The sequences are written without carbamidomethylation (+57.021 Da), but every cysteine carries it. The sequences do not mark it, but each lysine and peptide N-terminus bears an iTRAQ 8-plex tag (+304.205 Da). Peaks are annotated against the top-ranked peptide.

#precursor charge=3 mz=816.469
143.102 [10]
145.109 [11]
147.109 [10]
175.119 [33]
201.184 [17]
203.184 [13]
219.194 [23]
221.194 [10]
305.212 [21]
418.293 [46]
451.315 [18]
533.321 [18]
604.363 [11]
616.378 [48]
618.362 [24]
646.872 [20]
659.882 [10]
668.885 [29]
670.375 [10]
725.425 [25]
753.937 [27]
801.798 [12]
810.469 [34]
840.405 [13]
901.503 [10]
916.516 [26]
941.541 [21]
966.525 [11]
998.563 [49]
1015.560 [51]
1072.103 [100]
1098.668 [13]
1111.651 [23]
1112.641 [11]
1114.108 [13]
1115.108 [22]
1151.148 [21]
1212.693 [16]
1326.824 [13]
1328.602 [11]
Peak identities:
y1 +R: 175.119
y5: 616.378
y8 +PLD: 941.541
y9 +G: 998.563
y10 +I: 1111.651
y11 +T: 1212.693
y16^2+: 901.503
y18^2+ +VE: 1015.560
b1 +I: 418.293
b8^2+: 618.362
b9^2+ +T: 668.885
b10^2+ +I: 725.425
b11^2+ +G: 753.937
b14^2+ +PLD: 916.516
b9-H2O^2+: 659.882
b17-NH3^2+: 1072.103
parent-H2O^3+: 810.469
tag ion: 305.212
Top candidate: IVERPQAHTIGPLDQVTIR
How sure: 99%
Mods: only the fixed ones; Elemental formula: C101[13C]7H183N32[15N]O31; Matched intensity: 66%; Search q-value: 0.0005; Protein match: Coatomer subunit beta (COPbeta, B7FZV8); Position in protein: 792-810; Organism: Phaeodactylum tricornutum; Residues whose order the peaks leave open: V2-E3, R4-H8, P12-D14, Q15-I18

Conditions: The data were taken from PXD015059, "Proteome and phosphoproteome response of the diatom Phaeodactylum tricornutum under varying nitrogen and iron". Organism(s): Phaeodactylum tricornutum. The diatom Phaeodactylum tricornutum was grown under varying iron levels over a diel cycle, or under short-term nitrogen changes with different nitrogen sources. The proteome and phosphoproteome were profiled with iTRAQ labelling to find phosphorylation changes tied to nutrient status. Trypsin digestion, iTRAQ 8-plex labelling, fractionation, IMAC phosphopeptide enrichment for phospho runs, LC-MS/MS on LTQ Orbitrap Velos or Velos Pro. Sample conditions: material: cells. Peptides were generated by digestion with trypsin. Which instrument? LTQ Orbitrap Velos.